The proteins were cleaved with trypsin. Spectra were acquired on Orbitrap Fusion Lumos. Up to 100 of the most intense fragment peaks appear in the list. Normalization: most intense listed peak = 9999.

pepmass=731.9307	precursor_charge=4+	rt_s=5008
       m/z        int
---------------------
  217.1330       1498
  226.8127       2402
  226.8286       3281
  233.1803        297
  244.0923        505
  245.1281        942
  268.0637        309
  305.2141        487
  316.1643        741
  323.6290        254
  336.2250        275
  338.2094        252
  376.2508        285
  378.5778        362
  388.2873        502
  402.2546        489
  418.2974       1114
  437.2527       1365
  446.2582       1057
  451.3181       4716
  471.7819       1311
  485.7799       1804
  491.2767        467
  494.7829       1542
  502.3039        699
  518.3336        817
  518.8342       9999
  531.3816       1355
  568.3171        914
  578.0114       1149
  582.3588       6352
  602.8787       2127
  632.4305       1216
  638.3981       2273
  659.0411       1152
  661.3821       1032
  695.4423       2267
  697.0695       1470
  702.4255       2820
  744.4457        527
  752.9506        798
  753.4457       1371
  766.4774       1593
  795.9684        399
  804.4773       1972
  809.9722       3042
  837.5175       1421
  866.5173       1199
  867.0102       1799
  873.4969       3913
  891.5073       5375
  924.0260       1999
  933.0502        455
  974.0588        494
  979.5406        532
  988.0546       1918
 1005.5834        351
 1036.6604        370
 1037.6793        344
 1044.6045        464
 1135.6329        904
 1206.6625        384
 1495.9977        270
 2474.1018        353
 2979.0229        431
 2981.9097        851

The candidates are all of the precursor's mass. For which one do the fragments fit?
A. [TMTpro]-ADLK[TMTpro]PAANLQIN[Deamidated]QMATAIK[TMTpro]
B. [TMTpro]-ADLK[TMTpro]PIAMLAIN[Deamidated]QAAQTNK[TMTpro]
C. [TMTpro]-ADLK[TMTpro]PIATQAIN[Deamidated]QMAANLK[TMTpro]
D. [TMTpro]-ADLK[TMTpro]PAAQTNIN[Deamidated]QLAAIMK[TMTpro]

The answer is D.

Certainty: highly likely, 90%
Annotation:
mz,ion
451.3181,y_1+
582.3588,y_2+
695.4423,y_3+
766.4774,y_4+
837.5175,y_5+
376.2508,b_1+
491.2767,b_2+
1036.6604,b_4+
518.8342,b_4++
602.8787,b_6++
638.3981,b_7++
702.4255,b_8++
752.9506,b_9++
809.9722,b_10++
866.5173,b_11++
924.0260,b_12++
988.0546,b_13++
1044.6045,b_14++
979.5406,b_13-NH3++
244.0923,internal N[Deamidated]Q
305.2141,intact tag
753.4457,b_9++ 13C